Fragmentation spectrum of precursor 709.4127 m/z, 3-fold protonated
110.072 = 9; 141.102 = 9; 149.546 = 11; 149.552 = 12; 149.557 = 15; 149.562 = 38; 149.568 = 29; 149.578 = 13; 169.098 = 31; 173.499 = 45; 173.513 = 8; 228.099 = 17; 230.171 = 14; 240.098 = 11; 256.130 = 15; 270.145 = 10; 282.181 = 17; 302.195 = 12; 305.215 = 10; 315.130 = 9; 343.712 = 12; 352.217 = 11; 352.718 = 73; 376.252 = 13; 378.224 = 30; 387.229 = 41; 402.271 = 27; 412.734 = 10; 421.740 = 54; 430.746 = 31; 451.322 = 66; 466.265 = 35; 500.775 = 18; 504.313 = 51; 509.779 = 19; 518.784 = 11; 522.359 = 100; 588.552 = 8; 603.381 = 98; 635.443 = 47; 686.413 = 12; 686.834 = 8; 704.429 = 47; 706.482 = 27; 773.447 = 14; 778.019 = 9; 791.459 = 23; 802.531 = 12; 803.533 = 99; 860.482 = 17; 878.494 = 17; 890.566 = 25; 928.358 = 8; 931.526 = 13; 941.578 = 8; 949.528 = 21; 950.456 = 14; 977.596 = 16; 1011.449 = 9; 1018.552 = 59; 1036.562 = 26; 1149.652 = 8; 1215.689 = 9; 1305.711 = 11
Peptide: (+304.21)-AGAVTSSASLSSPALAK(+304.21) - firm, 99%
Mods: a TMTpro tag on the N-terminus and a TMTpro tag on K17
Calculated mass: 2125.2240 Da
Bond coverage: 15 of 16
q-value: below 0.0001
Explained peaks:
y1 451.322
y2 522.359
y3 635.443
y4 706.482
y5 803.533
y5^2 402.271
y6 890.566
y7 977.596
b1 376.252
b3 504.313
b4 603.381
b5 704.429
b6 791.459
b7 878.494
b8 949.528
b9 1036.562
b10 1149.652
b5-H2O 686.413
b6-H2O 773.447
b7-H2O 860.482
b8-H2O 931.526
b9-H2O 1018.552
b12-H2O 1305.711
int. PA-CO 141.102
int. PA 169.098
int. SPA 256.130
int. PAL 282.181
cleaved tag 305.215

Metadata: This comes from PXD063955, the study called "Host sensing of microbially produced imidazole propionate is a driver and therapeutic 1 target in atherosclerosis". The analysed material came from Mus musculus. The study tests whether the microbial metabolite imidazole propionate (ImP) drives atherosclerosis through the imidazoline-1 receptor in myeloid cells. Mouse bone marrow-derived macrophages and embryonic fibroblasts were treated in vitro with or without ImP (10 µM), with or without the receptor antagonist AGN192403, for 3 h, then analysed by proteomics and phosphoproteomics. Digest: trypsin. Acquisition: HCD on Orbitrap Fusion.